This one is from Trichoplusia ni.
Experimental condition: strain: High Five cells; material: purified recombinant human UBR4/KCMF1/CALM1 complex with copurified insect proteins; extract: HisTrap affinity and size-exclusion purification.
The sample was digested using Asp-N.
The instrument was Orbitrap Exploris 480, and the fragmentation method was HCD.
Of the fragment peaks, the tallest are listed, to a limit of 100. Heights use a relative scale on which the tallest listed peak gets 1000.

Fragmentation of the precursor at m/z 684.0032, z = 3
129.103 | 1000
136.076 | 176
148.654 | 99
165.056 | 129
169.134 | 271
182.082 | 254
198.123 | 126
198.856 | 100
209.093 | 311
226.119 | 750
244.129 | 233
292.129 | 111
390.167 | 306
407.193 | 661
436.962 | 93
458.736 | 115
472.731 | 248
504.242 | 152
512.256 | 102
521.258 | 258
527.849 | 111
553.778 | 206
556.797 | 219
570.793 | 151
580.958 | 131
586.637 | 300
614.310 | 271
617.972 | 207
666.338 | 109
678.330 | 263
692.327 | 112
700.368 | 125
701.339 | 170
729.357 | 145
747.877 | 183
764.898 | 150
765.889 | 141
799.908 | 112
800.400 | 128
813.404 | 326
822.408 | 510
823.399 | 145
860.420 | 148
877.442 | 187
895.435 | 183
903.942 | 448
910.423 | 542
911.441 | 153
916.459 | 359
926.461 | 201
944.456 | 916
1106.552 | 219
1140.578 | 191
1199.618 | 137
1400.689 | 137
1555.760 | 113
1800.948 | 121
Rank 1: DKSNQRGSAPVSSKSNPQY - 0.99
Monoisotopic mass: 2048.9875 Da
Precursor mass error: +0.1 ppm
Intensity explained: 59%
Backbone bonds with an ion: 9 of 18
Organism: Trichoplusia ni
Observed mass: 2048.988 Da
Order not fixed by the main ion series: D1-K2, N4-R6, G7-A9, S13-N16, P17-Q18
Assigned peaks:
182.082,y1+
407.193,y3+
823.399,y7+
910.423,y8+
1106.552,y10+
553.778,y10++
860.420,y16++
903.942,y17++
244.129,b2+
729.357,b6+
944.456,b9+
472.731,b9++
521.258,b10++
1140.578,b11+
570.793,b11++
614.310,b12++
822.408,b16++
292.129,y2-H2O+
390.167,y3-NH3+
895.435,y17-NH3++
226.119,b2-H2O+
512.256,b10-H2O++
813.404,b16-H2O++
916.459,a9+
678.330,p-NH3+++
136.076,immonium Y